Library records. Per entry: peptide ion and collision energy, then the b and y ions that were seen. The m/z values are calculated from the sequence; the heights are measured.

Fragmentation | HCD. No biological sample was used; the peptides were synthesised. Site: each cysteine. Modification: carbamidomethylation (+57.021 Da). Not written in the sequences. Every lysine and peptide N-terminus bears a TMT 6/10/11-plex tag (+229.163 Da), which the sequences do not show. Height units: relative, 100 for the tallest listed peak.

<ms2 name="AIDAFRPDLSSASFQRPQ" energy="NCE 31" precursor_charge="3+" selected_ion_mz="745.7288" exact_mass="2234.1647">
<m_z>147.076 244.129 301.207 414.291 452.266 529.318 558.306 600.355 614.848 701.880 737.399 747.424 762.389 780.915 853.934 854.449 918.478 920.458 967.990 1007.490 1120.575 1332.654</m_z>
<relInt>11 33 11 6 33 50 100 11 6 6 11 6 6 11 56 50 11 6 6 11 33 11</relInt>
<annotation>"y1" "y2" "b1" "b2" "b6++" "b3" "b8++" "b4" "b9++" "b11++" "b12++" "b5" "y6" "b13++" "y15++" "b14++" "b15++" "y8" "y17++" "y9" "y10" "y12"</annotation>
</ms2>

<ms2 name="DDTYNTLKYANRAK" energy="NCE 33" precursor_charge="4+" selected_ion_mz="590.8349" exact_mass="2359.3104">
<m_z>345.197 376.276 447.313 460.224 476.282 546.335 561.272 634.372 638.676 654.911 672.714 705.387 724.335 822.438 838.378 939.426</m_z>
<relInt>29 43 71 71 14 14 71 100 29 29 43 71 29 14 29 14</relInt>
<annotation>"b1" "y1" "y2" "b2" "y6++" "y10+++" "b3" "y12+++" "b12+++" "y7++" "y13+++" "b8++" "b4" "b10++" "b5" "b6"</annotation>
</ms2>

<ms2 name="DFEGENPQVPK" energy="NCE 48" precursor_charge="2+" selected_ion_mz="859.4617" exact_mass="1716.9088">
<m_z>345.197 376.276 473.328 492.266 572.397 621.308 678.330 807.372 921.415 1018.468</m_z>
<relInt>100 31 65 23 3 28 21 23 17 2</relInt>
<annotation>"b1" "y1" "y2" "b2" "y3" "b3" "b4" "b5" "b6" "b7"</annotation>
</ms2>

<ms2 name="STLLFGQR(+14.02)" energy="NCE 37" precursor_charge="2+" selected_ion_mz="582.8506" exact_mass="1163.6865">
<m_z>189.135 317.202 374.215 418.250 424.753 521.283 531.334 634.367 644.418 747.451 791.486 848.508 976.567</m_z>
<relInt>100 28 14 29 2 15 65 16 84 10 24 35 13</relInt>
<annotation>"y1" "b1" "y3" "b2" "y7++" "y4" "b3" "y5" "b4" "y6" "b5" "b6" "b7"</annotation>
</ms2>

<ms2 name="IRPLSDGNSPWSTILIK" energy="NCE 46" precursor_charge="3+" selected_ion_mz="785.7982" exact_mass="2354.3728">
<m_z>250.181 343.254 355.250 376.276 398.766 456.279 484.790 489.360 499.355 541.811 585.327 602.444 633.854 709.492 715.528 726.893 770.409 796.524 816.576 903.608 911.551 968.573 1082.616 1089.687 1169.648</m_z>
<relInt>2 16 1 100 3 53 10 65 16 32 24 51 11 2 11 4 2 2 6 7 28 9 10 1 8</relInt>
<annotation>"b2++" "b1" "b4++" "y1" "b5++" "b6++" "b7++" "y2" "b2" "b8++" "b9++" "y3" "b10++" "b4" "y4" "b11++" "b12++" "b5" "y5" "y6" "b6" "b7" "b8" "y7" "b9"</annotation>
</ms2>

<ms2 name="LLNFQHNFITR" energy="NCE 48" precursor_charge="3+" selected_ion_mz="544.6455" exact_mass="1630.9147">
<m_z>175.119 276.167 343.254 389.251 394.214 456.338 491.787 536.319 570.381 650.362 717.450 787.421 845.508 915.480</m_z>
<relInt>35 12 95 9 2 66 1 17 100 25 14 11 7 2</relInt>
<annotation>"y1" "y2" "b1" "y3" "y6++" "b2" "b6++" "y4" "b3" "y5" "b4" "y6" "b5" "y7"</annotation>
</ms2>

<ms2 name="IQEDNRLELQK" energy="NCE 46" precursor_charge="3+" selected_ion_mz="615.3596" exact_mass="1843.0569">
<m_z>343.254 376.276 471.313 493.267 504.334 508.327 549.809 565.348 600.355 614.330 617.418 622.862 670.872 687.383 715.382 734.901 746.461 751.412 829.425 859.545 1227.653</m_z>
<relInt>100 90 69 10 56 3 1 35 41 9 41 3 1 2 68 2 26 3 19 14 2</relInt>
<annotation>"b1" "y1" "b2" "b6++" "y2" "y6++" "b7++" "y7++" "b3" "b8++" "y3" "y8++" "b9++" "y9++" "b4" "b10++" "y4" "y10++" "b5" "y5" "b8"</annotation>
</ms2>

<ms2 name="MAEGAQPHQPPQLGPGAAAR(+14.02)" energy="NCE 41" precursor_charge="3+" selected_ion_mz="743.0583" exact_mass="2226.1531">
<m_z>189.135 260.172 278.664 307.174 331.209 361.211 402.246 432.248 459.267 476.272 524.799 526.263 556.320 561.290 590.293 613.342 618.312 689.349 726.426 817.408 854.484 914.460 951.537 1048.590 1051.519 1176.648 1179.578 1313.707</m_z>
<relInt>28 3 3 2 4 22 3 19 4 8 17 11 18 29 5 36 67 75 21 100 8 2 21 42 5 2 1 1</relInt>
<annotation>"y1" "y2" "y6++" "y7++" "y3" "b1" "y4" "b2" "y5" "y10++" "y11++" "b8++" "y6" "b3" "b9++" "y7" "b4" "b5" "y8" "b6" "y9" "b7" "y10" "y11" "b8" "y12" "b9" "y13"</annotation>
</ms2>